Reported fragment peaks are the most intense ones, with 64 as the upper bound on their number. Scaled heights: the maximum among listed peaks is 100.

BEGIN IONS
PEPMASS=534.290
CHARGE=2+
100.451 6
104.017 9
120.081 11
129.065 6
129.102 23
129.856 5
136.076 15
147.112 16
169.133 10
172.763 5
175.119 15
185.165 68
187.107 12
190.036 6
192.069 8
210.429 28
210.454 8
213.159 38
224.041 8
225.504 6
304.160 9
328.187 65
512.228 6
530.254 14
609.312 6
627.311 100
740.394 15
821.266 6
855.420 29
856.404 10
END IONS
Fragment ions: y1 = 175.119; a2 = 185.165; b2 = 213.159; y2 = 304.160; b3 = 328.187; y4 = 530.254; y5 = 627.311; y6 = 740.394; y7 = 855.420
Candidate: VLDLPPEER (0.99)
PTMs: none
Molecular formula: C47H78N12O16
Share of listed intensity explained: 63%
Bonds covered: 6 of 8
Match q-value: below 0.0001
Species: Bacillus subtilis
Observed mass: 1066.565 Da

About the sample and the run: The sample analysed here came from Bacillus subtilis subsp. subtilis str. 168. Experimental condition: strain: 168. The proteins were cleaved with trypsin. MS instrument: Q Exactive.